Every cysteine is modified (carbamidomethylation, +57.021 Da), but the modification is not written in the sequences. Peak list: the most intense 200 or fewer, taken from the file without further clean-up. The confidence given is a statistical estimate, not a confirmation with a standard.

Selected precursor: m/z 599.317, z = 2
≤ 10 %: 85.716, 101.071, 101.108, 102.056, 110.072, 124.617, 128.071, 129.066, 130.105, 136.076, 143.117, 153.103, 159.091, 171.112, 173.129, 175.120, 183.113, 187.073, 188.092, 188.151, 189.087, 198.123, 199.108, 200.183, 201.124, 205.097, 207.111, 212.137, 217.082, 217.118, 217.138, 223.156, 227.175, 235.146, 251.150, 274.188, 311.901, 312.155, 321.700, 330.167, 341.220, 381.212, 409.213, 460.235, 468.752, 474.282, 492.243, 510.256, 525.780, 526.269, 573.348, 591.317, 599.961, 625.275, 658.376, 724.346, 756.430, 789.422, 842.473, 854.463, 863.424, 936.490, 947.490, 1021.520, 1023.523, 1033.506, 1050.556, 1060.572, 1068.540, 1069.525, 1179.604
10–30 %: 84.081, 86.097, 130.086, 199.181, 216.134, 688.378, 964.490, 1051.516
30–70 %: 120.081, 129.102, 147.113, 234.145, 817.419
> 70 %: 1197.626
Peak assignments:
147.11 → y1 +K
234.15 → y2 +S
381.21 → y3 +F
510.26 → y4 +E
724.35 → y6 +VD
1050.56 → y9 +GIR
525.78 → y9 2+
205.10 → b2 +FG
474.28 → b4 +IR
573.35 → b5 +V
688.38 → b6 +D
817.42 → b7 +E
409.21 → b7 2+
964.49 → b8 +F
1051.52 → b9 +S
526.27 → b9 2+
129.10 → y1-H2O
130.09 → y1-NH3
216.13 → y2-H2O
217.12 → y2-NH3
492.24 → y4-H2O
863.42 → y7-NH3
1033.51 → b9-H2O
789.42 → a7
936.49 → a8
1023.52 → a9
1197.63 → parent
143.12 → int GI-CO
171.11 → int GI
84.08 → imm K-NH3
86.10 → imm L/I
101.11 → imm K
102.06 → imm E
120.08 → imm F
130.11 → y1-H2O isotope
217.14 → y2-H2O isotope
235.15 → y2 isotope
Match: FGIRVDEFSK
Conf.: 0.99
Mods: none
Calculated mass: 1196.6190 Da
Protein: DNA polymerase sliding clamp (pcn, A0A060HU81)
Residues: 69-78
Protein's organism: Nitrososphaera viennensis
Neutral mass: 1196.619 Da
Order not fixed by the main ion series: I3-R4

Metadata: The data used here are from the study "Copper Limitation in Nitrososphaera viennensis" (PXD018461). Source organism: Nitrososphaera viennensis EN76. Sample conditions: strain: EN76; material: cells; treatment: copper limitation (TETA chelator); time: 13 days; extract: TRIzol protein extract. Protein cleavage by trypsin. Mass spectrometer used: Q Exactive Plus. Peaks come from MaxQuant's processed lists, in which most multiply charged fragments are given as 1+.